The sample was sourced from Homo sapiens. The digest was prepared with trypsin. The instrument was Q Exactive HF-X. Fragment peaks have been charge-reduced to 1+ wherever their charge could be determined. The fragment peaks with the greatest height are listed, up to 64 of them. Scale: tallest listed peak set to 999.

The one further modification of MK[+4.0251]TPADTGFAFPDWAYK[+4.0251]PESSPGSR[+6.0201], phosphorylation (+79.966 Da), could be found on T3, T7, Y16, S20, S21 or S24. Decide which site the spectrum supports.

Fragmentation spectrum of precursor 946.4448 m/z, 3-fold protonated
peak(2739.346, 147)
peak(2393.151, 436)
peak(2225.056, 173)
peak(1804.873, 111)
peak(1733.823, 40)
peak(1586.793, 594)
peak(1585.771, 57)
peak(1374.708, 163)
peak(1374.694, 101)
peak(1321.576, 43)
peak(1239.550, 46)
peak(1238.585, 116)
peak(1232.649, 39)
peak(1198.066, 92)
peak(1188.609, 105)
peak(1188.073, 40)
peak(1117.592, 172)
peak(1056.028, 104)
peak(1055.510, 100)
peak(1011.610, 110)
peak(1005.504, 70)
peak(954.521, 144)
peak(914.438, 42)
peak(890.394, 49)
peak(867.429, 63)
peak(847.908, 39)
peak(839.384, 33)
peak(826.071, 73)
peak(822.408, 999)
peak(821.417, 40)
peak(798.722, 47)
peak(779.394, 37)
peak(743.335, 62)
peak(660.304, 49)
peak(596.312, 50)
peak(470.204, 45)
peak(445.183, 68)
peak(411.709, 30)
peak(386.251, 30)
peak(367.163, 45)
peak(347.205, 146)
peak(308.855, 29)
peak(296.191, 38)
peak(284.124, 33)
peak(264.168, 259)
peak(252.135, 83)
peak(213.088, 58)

When tested against y19^2+ at 1055.510, y20 at 2225.056 and y22 at 2393.151, the placement at T3 holds and the placement at T7 does not. y14 at 1586.793, y20 at 2225.056 and y22 at 2393.151: consistent with T3, not with Y16. Agreement with y8 at 822.408, y14 at 1586.793 and y22 at 2393.151 is found for T3 but not for S20. The site is T3: MK[+4.0251]T[+79.9663]PADTGFAFPDWAYK[+4.0251]PESSPGSR[+6.0201].

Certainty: 98%
Identified fragments:
596.312  y6
822.408  y8
411.709  y8^2+
954.521  y9
1117.592  y10
1188.609  y11
1374.708  y12
1586.793  y14
867.429  y15^2+
1804.873  y16
1055.510  y19^2+
2225.056  y20
2393.151  y22
264.168  b2
445.183  b3
1188.073  y22-H2O^2+
1238.585  y23-H3PO4^2+
347.205  b3-H3PO4
213.088  internal-PD
284.124  internal-PAD
296.191  internal-YK[+4.0251]
470.204  internal-PDWA